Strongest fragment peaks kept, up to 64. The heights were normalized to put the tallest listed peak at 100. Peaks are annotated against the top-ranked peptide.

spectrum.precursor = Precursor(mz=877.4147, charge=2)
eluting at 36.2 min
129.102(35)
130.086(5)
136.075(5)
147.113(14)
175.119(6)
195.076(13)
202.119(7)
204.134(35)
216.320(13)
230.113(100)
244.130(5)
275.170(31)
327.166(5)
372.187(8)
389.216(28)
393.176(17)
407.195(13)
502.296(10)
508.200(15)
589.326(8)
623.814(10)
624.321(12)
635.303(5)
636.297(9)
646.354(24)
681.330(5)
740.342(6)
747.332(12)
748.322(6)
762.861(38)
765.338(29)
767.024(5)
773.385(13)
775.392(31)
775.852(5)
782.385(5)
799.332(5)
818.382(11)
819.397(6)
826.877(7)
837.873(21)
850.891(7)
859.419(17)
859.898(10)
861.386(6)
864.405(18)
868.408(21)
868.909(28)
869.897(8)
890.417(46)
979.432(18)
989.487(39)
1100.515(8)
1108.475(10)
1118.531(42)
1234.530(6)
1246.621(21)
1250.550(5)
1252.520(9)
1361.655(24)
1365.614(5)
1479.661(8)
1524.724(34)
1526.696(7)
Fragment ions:
mz,ion
230.11,b(2)+
890.42,y(9)+
1118.53,y(11)+
989.49,y(10)+
762.86,y(14)++
204.13,y(2)+
129.10,y(1)-H2O+
1524.72,y(14)+
275.17,y(3)+
775.39,y(8)+
765.34,b(6)+
389.22,y(4)+
868.91,precursor-NH3++
646.35,y(7)+
1361.66,y(13)+
868.41,precursor-H2O++
1246.62,y(12)+
979.43,b(8)+
864.41,b(7)+
393.18,b(3)+
508.20,b(4)+
147.11,y(1)+
747.33,b(6)-H2O+
624.32,y(12)++ 13C
818.38,y(15)-NH3++
623.81,y(12)++
1108.48,b(9)+
502.30,y(5)+
1252.52,b(11)+
636.30,b(5)+
589.33,y(6)+
372.19,y(4)-NH3+
1100.52,y(11)-H2O+
1479.66,b(13)+
826.88,y(15)++
202.12,a(2)+
748.32,b(6)-NH3+
740.34,b(13)++
1234.53,b(11)-H2O+
136.08,imm(Y)
775.85,b(14)++
681.33,y(13)++
1365.61,b(12)+
130.09,y(1)-NH3+
244.13,internal-DK
Possible identities:
* TQYDKEVDEGSLNAGK - 99%
Theoretical neutral mass: 1752.8166 Da | Precursor mass error: -1.0 ppm | Matched intensity: 83% | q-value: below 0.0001 | Protein: Hexokinase HKDC1 (Hkdc1, Q91W97) | Location: 720-735 | Measured neutral mass: 1752.815 Da

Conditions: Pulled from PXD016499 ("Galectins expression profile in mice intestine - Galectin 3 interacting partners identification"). Sample: Mus musculus. The sample: strain: C57BL/6; material: jejunum enterocytes. The proteins underwent trypsin digestion. Ion dissociation was performed by HCD.